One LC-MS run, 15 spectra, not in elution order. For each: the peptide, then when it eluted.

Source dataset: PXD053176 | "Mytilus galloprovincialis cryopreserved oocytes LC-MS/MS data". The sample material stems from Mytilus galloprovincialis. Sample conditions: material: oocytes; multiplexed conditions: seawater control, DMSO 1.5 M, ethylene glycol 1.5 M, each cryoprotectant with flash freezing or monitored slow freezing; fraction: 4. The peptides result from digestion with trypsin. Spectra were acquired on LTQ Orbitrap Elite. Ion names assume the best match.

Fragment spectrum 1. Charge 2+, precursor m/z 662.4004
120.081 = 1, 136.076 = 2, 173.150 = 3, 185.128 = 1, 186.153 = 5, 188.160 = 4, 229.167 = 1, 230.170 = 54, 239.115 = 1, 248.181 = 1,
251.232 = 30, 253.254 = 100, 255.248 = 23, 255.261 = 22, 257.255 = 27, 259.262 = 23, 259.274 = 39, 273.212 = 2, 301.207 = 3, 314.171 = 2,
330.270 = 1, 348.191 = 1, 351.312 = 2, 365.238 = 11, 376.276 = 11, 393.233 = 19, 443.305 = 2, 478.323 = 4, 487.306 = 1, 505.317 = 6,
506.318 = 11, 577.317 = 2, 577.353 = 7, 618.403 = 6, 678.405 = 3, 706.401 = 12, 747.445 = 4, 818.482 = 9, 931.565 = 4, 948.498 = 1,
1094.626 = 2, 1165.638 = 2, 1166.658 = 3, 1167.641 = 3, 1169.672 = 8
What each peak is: y1+ = 376.276; y2+ = 505.317; y3+ = 618.403; y4+ = 747.445; y5+ = 818.482; y6+ = 931.565; b1+ = 393.233; b2+ = 506.318; b3+ = 577.353; b4+ = 706.401; y2-H2O+ = 487.306; a1+ = 365.238; a2+ = 478.323; a4+ = 678.405; int(IAE) = 314.171; immonium Y = 136.076; cleaved tag = 230.170
Top candidate: [TMT6plex]-YIAEIEK[TMT6plex]
Reliability: very strong, 98%
RT: 107.8 min

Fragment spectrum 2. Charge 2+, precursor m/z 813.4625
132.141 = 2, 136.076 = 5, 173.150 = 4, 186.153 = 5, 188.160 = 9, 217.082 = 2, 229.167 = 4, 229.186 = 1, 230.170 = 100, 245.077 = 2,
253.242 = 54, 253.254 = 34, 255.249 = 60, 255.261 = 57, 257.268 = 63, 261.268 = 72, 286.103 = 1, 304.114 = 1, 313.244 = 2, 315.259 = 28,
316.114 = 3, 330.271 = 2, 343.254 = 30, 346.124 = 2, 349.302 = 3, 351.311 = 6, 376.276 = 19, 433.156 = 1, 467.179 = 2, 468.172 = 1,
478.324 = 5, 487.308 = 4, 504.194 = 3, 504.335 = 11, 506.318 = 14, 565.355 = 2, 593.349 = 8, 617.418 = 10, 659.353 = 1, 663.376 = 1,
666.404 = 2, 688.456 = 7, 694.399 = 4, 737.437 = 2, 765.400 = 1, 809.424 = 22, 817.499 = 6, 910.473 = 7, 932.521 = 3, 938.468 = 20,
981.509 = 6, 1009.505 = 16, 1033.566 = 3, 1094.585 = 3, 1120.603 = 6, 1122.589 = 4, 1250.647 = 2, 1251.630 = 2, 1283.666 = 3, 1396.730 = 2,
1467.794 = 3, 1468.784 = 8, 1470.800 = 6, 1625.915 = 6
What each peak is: y1+ = 376.276; y2+ = 504.335; y3+ = 617.418; y4+ = 688.456; y5+ = 817.499; y6+ = 932.521; y7+ = 1033.566; y8+ = 1120.603; y9+ = 1283.666; b1+ = 343.254; b2+ = 506.318; b3+ = 593.349; b4+ = 694.399; b5+ = 809.424; b6+ = 938.468; b7+ = 1009.505; b8+ = 1122.589; b9+ = 1250.647; y2-NH3+ = 487.308; a1+ = 315.259; a2+ = 478.324; a3+ = 565.355; a4+ = 666.404; a6+ = 910.473; a7+ = 981.509; p+ = 1625.915; int(STD-H2O) = 286.103; int(STD) = 304.114; int(DEA) = 316.114; int(TDE) = 346.124; int(STDE) = 433.156; int(YSTD) = 467.179; immonium Y = 136.076; cleaved tag = 230.170
Top candidate: [TMT6plex]-LYSTDEALQK[TMT6plex]
Reliability: very strong, 99%
RT: 107.0 min

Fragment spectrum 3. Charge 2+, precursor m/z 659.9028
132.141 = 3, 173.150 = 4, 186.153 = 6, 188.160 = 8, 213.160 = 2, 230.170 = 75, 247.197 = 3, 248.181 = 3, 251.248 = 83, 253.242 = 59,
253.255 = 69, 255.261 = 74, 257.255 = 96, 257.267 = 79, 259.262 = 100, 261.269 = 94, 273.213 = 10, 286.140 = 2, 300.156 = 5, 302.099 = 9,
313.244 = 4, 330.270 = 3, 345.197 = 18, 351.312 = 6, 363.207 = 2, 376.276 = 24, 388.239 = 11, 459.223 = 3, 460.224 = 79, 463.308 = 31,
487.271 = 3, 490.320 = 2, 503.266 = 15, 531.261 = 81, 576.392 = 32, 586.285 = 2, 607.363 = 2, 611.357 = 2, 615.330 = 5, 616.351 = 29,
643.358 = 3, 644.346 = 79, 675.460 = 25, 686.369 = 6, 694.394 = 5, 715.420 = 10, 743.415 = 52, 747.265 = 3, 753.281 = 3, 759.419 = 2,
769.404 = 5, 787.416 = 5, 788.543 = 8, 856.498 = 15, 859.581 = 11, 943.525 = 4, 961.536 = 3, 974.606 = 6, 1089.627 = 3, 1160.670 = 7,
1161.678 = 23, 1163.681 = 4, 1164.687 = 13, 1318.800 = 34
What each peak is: y1+ = 376.276; y2+ = 463.308; y3+ = 576.392; y4+ = 675.460; y5+ = 788.543; y6+ = 859.581; y7+ = 974.606; b1+ = 345.197; b2+ = 460.224; b3+ = 531.261; b4+ = 644.346; b5+ = 743.415; b6+ = 856.498; b7+ = 943.525; a3+ = 503.266; a4+ = 616.351; a5+ = 715.420; p+ = 1318.800; int(DAI) = 300.156; cleaved tag = 230.170
Top candidate: [TMT6plex]-DDAIVLSK[TMT6plex]
Reliability: very strong, 99%
RT: 106.0 min

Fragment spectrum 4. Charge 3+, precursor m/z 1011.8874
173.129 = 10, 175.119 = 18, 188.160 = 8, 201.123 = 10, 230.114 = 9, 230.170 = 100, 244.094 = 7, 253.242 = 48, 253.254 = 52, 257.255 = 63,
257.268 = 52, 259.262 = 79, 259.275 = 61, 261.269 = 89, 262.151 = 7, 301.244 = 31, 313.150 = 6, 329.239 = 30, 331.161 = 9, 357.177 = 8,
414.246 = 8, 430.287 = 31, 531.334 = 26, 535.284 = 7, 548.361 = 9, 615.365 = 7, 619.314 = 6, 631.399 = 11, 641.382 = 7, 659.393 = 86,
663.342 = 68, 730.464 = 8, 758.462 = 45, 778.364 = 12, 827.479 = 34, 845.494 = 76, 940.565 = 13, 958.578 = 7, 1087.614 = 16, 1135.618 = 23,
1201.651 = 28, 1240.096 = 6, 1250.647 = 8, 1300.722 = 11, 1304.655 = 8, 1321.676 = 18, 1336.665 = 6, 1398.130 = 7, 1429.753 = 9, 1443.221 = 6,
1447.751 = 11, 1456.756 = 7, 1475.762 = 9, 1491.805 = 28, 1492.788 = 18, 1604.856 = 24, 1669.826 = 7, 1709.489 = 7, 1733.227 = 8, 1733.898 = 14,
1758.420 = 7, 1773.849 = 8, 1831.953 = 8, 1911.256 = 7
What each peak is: y1+ = 175.119; y2+ = 262.151; y5+ = 535.284; y6+ = 663.342; y7+ = 778.364; y8+ = 1135.618; y9+ = 1250.647; y10+ = 1321.676; y12+ = 1491.805; y13+ = 1604.856; y14+ = 1733.898; b1+ = 329.239; b2+ = 430.287; b3+ = 531.334; b4+ = 659.393; b5+ = 758.462; b6+ = 845.494; b7+ = 958.578; b8+ = 1087.614; b9+ = 1201.651; b10+ = 1300.722; b11+ = 1429.753; y10-NH3+ = 1304.655; b4-H2O+ = 641.382; b6-H2O+ = 827.479; b7-H2O+ = 940.565; a1+ = 301.244; a4+ = 631.399; a5+ = 730.464; int(SI-CO) = 173.129; int(SI) = 201.123; int(TQ) = 230.114; int(EN) = 244.094; int(TTQ-H2O) = 313.150; int(TTQ) = 331.161; int(IEN) = 357.177; cleaved tag = 230.170
Top candidate: [TMT6plex]-VTTQVSIENVEIGIADK[TMT6plex]DQTTASR
Reliability: very strong, 99%
RT: 134.8 min

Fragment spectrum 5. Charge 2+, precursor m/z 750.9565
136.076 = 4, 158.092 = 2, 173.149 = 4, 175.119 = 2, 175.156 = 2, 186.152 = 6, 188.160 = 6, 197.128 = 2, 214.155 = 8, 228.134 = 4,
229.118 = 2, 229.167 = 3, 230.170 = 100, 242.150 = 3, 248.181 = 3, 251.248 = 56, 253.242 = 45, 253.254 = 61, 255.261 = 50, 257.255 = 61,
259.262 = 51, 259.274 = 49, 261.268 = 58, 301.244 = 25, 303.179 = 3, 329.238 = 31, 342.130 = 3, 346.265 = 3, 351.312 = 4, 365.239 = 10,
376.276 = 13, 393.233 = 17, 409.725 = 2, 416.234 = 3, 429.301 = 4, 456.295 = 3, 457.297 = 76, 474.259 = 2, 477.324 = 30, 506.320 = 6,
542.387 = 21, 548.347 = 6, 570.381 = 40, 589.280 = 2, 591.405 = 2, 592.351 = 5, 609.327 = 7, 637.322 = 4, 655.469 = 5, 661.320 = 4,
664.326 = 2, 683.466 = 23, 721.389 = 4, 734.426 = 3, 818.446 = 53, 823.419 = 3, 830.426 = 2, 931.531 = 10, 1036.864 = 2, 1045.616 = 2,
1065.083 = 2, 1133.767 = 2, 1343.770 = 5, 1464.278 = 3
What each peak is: y1+ = 376.276; y2+ = 477.324; y3+ = 592.351; y4+ = 721.389; y5+ = 818.446; y5++ = 409.725; y6+ = 931.531; b1+ = 329.238; b2+ = 457.297; b3+ = 570.381; b4+ = 683.466; a1+ = 301.244; a2+ = 429.301; a3+ = 542.387; a4+ = 655.469; int(PED) = 342.130; cleaved tag = 230.170
Top candidate: [TMT6plex]-VQIIPEDTK[TMT6plex]
Reliability: very strong, 99%
RT: 109.7 min

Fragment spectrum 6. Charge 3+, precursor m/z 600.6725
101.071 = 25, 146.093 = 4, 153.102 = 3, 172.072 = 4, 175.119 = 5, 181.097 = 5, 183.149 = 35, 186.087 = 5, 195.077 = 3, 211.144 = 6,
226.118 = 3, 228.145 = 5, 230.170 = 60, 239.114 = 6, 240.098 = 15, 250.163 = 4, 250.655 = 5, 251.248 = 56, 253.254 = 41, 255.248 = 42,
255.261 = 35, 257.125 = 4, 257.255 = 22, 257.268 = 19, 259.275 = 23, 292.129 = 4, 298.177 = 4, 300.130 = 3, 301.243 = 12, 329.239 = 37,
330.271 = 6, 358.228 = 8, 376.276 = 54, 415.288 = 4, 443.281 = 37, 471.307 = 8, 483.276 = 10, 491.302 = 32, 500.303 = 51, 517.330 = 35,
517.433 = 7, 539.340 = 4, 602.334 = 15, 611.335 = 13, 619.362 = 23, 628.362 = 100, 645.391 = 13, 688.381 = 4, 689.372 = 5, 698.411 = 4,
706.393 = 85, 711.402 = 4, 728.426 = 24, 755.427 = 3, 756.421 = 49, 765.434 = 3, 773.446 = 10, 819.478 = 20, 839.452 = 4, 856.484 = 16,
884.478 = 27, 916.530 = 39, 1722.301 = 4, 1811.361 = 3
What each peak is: y1+ = 376.276; y2+ = 491.302; y3+ = 619.362; y4+ = 706.393; y5+ = 819.478; y6+ = 916.530; b1+ = 329.239; b2+ = 443.281; b3+ = 500.303; b4+ = 628.362; b5+ = 756.421; b6+ = 884.478; y3-NH3+ = 602.334; y4-H2O+ = 688.381; y4-NH3+ = 689.372; b3-NH3+ = 483.276; b4-NH3+ = 611.335; a1+ = 301.243; a2+ = 415.288; a5+ = 728.426; a6+ = 856.484; int(NG) = 172.072; int(PL-CO) = 183.149; int(GQ) = 186.087; int(PL) = 211.144; int(QP) = 226.118; int(QQ) = 257.125; int(PLS) = 298.177; int(NGQ) = 300.130; immonium Q = 101.071; cleaved tag = 230.170
Top candidate: [TMT6plex]-VNGQQQPLSQDK[TMT6plex]
Reliability: very strong, 99%
RT: 75.0 min

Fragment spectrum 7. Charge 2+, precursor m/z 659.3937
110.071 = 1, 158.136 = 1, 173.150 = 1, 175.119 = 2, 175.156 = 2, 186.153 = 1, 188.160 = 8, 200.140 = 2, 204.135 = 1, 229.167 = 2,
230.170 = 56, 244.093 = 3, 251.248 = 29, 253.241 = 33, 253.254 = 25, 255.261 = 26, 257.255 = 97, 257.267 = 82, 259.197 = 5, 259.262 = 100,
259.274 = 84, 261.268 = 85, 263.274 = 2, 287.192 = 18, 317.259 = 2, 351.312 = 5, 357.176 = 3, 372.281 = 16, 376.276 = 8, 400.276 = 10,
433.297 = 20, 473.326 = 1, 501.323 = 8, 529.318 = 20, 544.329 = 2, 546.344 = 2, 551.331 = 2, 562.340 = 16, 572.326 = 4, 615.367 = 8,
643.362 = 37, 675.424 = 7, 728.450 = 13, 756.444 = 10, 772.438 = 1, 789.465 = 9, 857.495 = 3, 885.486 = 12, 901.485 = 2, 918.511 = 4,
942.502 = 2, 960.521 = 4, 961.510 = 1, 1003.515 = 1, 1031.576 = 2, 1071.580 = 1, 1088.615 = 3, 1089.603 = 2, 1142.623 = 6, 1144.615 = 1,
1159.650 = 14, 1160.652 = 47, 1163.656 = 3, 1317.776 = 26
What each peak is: y1+ = 376.276; y2+ = 433.297; y3+ = 562.340; y4+ = 675.424; y5+ = 789.465; y6+ = 918.511; b1+ = 287.192; b2+ = 400.276; b3+ = 529.318; b4+ = 643.362; b5+ = 756.444; b6+ = 885.486; b7+ = 942.502; y3-H2O+ = 544.329; y5-NH3+ = 772.438; y6-NH3+ = 901.485; a1+ = 259.197; a2+ = 372.281; a3+ = 501.323; a4+ = 615.367; a5+ = 728.450; a6+ = 857.495; p+ = 1317.776; int(LEN) = 357.176; cleaved tag = 230.170
Top candidate: [TMT6plex]-GLENIEGK[TMT6plex]
Reliability: very strong, 99%
RT: 92.5 min

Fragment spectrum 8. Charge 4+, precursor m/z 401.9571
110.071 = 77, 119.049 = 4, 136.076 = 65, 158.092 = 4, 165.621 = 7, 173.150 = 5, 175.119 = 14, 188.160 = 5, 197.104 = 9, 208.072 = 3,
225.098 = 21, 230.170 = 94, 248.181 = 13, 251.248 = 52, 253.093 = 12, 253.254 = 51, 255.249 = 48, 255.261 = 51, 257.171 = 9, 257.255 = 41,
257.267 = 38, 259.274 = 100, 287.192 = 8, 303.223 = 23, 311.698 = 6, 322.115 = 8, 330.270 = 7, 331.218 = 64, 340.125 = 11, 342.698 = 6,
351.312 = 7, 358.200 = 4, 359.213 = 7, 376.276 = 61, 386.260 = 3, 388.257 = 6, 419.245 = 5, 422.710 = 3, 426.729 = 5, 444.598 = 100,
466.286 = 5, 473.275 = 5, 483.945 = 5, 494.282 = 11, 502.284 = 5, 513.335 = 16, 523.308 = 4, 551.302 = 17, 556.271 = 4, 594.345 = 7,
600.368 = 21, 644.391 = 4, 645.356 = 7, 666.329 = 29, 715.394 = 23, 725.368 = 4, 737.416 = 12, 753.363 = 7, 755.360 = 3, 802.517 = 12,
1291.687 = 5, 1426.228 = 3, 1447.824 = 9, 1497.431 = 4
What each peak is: y1+ = 376.276; y2+ = 513.335; y2++ = 257.171; y3+ = 600.368; y4+ = 715.394; y4++ = 358.200; y5++ = 426.729; y8++ = 556.271; b1+ = 331.218; b2+ = 494.282; b3+ = 551.302; b4+ = 666.329; b5+ = 753.363; a1+ = 303.223; a2+ = 466.286; a3+ = 523.308; a5+ = 725.368; int(DSH-H2O) = 322.115; int(DSH) = 340.125; immonium H = 110.071; immonium Y = 136.076; cleaved tag = 230.170
Top candidate: [TMT6plex]-TYGDSHDSHK[TMT6plex]
Reliability: very strong, 99%
RT: 38.5 min

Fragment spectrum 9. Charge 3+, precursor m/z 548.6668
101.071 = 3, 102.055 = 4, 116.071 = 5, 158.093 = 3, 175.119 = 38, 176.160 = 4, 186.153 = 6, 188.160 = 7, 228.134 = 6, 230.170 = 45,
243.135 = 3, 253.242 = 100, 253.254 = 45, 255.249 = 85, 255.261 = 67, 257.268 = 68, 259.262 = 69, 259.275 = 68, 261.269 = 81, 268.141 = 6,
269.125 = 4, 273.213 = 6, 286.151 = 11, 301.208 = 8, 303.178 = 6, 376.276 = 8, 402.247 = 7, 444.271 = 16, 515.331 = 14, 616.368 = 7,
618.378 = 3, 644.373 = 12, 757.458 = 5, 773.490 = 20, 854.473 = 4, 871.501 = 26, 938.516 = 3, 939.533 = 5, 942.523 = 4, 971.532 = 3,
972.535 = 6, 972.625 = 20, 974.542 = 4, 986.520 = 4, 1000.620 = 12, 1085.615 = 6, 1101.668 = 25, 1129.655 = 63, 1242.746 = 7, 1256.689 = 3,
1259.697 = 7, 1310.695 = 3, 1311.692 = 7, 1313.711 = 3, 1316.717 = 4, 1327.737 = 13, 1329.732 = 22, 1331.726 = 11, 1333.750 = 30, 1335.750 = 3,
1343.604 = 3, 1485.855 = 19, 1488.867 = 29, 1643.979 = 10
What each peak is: y1+ = 175.119; y2+ = 303.178; y3+ = 402.247; y4+ = 515.331; y5+ = 644.373; y6+ = 757.458; y7+ = 871.501; y8+ = 986.520; b1+ = 301.208; b3+ = 773.490; b4++ = 444.271; b5+ = 1000.620; b6+ = 1129.655; b7+ = 1242.746; y1-NH3+ = 158.093; y2-NH3+ = 286.151; y7-NH3+ = 854.473; a1+ = 273.213; a5+ = 972.625; a6+ = 1101.668; p+ = 1643.979; immonium Q = 101.071; immonium E = 102.055; cleaved tag = 230.170
Top candidate: [TMT6plex]-AK[TMT6plex]DNLEIVQR
Reliability: very strong, 99%
RT: 80.8 min

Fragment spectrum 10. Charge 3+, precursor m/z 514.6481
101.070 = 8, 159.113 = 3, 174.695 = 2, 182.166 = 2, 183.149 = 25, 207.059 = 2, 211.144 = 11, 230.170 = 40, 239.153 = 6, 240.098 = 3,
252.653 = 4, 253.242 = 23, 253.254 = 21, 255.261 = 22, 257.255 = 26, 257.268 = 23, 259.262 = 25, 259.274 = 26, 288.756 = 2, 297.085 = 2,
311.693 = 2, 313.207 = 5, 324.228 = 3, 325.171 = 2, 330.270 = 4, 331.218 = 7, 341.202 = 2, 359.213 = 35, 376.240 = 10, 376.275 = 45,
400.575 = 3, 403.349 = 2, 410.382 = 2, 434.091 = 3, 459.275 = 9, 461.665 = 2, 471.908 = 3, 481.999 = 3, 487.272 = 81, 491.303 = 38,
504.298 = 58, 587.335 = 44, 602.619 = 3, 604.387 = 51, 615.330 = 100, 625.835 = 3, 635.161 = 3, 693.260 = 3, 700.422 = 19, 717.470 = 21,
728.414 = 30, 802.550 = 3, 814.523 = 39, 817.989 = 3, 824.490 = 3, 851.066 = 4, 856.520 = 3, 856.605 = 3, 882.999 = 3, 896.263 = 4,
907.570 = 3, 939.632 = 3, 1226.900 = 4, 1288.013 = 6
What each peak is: y1+ = 376.275; y2+ = 491.303; y3+ = 604.387; y4+ = 717.470; y5+ = 814.523; b1+ = 359.213; b2+ = 487.272; b3+ = 615.330; b4+ = 728.414; a1+ = 331.218; a2+ = 459.275; a3+ = 587.335; a4+ = 700.422; int(LP-CO) = 183.149; int(LP) = 211.144; int(LPL) = 324.228; immonium Q = 101.070; cleaved tag = 230.170
Top candidate: [TMT6plex]-EQQLPLLDK[TMT6plex]
Reliability: very strong, 99%
RT: 122.8 min

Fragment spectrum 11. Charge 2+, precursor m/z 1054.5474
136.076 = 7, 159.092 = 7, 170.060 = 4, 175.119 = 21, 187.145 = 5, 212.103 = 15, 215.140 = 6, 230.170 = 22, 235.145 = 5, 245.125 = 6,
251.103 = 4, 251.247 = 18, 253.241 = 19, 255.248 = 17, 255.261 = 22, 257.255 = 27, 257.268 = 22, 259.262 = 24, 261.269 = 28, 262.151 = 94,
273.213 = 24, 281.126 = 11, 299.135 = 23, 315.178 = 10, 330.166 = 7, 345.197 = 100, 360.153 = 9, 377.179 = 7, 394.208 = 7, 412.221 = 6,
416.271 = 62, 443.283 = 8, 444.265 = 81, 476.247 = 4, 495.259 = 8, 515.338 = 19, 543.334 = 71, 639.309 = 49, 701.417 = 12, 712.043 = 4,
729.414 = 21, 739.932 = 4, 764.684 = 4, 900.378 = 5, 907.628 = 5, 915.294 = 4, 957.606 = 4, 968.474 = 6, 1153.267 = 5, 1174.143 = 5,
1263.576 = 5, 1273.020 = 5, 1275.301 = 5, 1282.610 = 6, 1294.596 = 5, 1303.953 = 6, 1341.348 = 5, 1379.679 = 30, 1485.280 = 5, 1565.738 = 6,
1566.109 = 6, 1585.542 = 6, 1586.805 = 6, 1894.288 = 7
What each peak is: y1+ = 175.119; y2+ = 262.151; y3+ = 377.179; y4+ = 476.247; y5+ = 639.309; y8+ = 968.474; y12+ = 1379.679; b1+ = 345.197; b2+ = 444.265; b3+ = 543.334; b4+ = 729.414; y2-NH3+ = 245.125; y3-NH3+ = 360.153; a2+ = 416.271; a3+ = 515.338; a4+ = 701.417; int(IT-CO) = 187.145; int(PN) = 212.103; int(IT) = 215.140; int(PNS-H2O) = 281.126; int(PNS) = 299.135; int(TID) = 330.166; int(PNSI) = 412.221; immonium Y = 136.076; immonium W = 159.092; cleaved tag = 230.170
Top candidate: [TMT6plex]-DVVWPNSITIDYVDSR
Reliability: very strong, 99%
RT: 161.9 min

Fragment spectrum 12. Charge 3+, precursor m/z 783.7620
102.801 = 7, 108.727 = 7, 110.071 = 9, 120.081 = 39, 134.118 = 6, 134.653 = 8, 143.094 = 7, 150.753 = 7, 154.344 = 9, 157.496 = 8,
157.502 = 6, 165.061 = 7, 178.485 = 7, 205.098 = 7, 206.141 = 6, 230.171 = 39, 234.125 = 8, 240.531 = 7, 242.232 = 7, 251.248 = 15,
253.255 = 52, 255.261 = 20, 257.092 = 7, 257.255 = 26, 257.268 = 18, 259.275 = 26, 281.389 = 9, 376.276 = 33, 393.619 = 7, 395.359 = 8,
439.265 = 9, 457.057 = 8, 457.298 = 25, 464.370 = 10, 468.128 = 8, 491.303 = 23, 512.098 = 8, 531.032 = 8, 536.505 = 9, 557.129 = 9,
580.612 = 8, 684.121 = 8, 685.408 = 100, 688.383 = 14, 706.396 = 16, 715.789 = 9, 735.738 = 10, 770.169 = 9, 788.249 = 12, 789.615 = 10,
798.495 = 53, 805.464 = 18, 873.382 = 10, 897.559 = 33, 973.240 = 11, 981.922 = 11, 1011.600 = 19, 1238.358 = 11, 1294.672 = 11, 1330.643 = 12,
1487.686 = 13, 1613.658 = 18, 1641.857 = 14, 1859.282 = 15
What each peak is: y1+ = 376.276; y2+ = 491.303; y4+ = 706.396; y5+ = 805.464; b2+ = 457.298; b4+ = 685.408; b5+ = 798.495; b6+ = 897.559; b7+ = 1011.600; y4-H2O+ = 688.383; immonium F = 120.081; cleaved tag = 230.171
Top candidate: [TMT6plex]-VQIDIVNFGEEAVNTDK[TMT6plex]
Reliability: very strong, 99%
RT: 163.7 min

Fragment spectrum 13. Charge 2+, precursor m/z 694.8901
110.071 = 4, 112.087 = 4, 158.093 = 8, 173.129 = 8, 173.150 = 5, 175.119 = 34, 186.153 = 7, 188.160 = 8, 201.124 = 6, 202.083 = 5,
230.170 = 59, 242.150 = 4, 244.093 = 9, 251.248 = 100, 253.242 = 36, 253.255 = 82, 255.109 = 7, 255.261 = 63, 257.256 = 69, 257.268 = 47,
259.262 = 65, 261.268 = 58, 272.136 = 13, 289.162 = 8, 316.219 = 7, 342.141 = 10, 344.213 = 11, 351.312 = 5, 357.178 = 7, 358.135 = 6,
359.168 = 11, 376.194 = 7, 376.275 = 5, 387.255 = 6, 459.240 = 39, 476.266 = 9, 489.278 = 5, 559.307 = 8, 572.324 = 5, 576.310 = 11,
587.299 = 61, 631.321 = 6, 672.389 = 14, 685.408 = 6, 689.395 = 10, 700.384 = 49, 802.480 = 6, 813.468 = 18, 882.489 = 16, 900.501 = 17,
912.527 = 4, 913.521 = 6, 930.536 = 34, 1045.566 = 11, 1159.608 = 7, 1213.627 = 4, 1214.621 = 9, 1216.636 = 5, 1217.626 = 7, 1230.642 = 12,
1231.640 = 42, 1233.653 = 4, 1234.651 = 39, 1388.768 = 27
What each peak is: y1+ = 175.119; y2+ = 289.162; y3+ = 376.194; y4+ = 489.278; y5+ = 576.310; y6+ = 689.395; y7+ = 802.480; y8+ = 930.536; y9+ = 1045.566; b1+ = 344.213; b2+ = 459.240; b3+ = 587.299; b4+ = 700.384; b5+ = 813.468; b6+ = 900.501; y1-NH3+ = 158.093; y2-NH3+ = 272.136; y3-NH3+ = 359.168; y8-H2O+ = 912.527; b6-H2O+ = 882.489; a1+ = 316.219; a3+ = 559.307; a4+ = 672.389; p+ = 1388.768; int(DQL) = 357.178; immonium R-NH3 = 112.087; cleaved tag = 230.170
Top candidate: [TMT6plex]-NDQLISISNR
Reliability: very strong, 99%
RT: 93.0 min

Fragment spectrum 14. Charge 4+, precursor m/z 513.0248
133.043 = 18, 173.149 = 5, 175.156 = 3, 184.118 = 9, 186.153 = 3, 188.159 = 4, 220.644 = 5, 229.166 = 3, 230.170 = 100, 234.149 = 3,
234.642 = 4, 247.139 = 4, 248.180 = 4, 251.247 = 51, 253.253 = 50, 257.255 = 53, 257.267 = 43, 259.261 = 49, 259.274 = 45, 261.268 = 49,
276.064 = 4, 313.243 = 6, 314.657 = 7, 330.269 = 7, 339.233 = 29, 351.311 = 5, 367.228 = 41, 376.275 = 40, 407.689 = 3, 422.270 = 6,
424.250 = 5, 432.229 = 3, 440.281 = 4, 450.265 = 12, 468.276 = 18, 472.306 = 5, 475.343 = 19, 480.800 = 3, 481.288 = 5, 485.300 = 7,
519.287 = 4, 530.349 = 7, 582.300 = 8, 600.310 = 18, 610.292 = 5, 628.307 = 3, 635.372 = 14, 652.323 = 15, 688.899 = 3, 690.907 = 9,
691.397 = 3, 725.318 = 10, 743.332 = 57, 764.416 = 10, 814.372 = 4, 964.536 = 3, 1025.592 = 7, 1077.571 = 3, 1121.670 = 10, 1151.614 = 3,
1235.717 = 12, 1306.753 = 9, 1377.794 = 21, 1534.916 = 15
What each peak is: y1+ = 376.275; y2+ = 475.343; y3+ = 635.372; y4+ = 764.416; y5+ = 1121.670; y6+ = 1235.717; y7+ = 1306.753; b1+ = 367.228; b1++ = 184.118; b2+ = 468.276; b2++ = 234.642; b3+ = 628.307; b3++ = 314.657; b4+ = 743.332; b5+ = 814.372; b5++ = 407.689; b2-H2O+ = 450.265; b3-H2O+ = 610.292; b4-H2O+ = 725.318; a1+ = 339.233; a2+ = 440.281; a3+ = 600.310; immonium C(cam) = 133.043; cleaved tag = 230.170
Top candidate: [TMT6plex]-HTC[Carbamidomethyl]DANK[TMT6plex]EC[Carbamidomethyl]VK[TMT6plex]
Reliability: very strong, 99%
RT: 50.2 min

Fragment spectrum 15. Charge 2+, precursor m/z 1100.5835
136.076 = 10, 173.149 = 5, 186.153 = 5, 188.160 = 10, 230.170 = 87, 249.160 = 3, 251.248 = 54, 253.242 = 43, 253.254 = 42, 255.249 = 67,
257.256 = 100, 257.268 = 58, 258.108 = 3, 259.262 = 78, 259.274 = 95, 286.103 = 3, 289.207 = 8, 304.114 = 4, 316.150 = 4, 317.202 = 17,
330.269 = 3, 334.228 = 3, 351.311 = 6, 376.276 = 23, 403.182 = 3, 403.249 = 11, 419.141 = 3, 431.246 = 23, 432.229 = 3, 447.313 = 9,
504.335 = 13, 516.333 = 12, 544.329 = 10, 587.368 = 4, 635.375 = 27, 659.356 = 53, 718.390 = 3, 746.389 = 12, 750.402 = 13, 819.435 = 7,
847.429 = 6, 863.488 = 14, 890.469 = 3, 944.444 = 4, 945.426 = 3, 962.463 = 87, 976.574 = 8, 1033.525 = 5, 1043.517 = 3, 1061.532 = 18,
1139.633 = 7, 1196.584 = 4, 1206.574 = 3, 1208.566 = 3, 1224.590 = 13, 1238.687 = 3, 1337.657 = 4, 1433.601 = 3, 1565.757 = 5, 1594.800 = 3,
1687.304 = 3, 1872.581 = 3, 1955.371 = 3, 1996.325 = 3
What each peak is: y1+ = 376.276; y2+ = 447.313; y3+ = 504.335; y4+ = 635.375; y5+ = 750.402; y6+ = 863.488; y7+ = 976.574; y8+ = 1139.633; b1+ = 317.202; b2+ = 431.246; b3+ = 544.329; b4+ = 659.356; b5+ = 746.389; b6+ = 847.429; b7+ = 962.463; b8+ = 1061.532; b9+ = 1224.590; b7-H2O+ = 944.444; b8-H2O+ = 1043.517; b9-H2O+ = 1206.574; a1+ = 289.207; a2+ = 403.249; a3+ = 516.333; a5+ = 718.390; int(DST-H2O) = 286.103; int(DST) = 304.114; int(LDS) = 316.150; int(STDV) = 403.182; int(DSTD) = 419.141; immonium Y = 136.076; cleaved tag = 230.170
Top candidate: [TMT6plex]-SNLDSTDVYILDMGAK[TMT6plex]
Reliability: very strong, 99%
RT: 153.9 min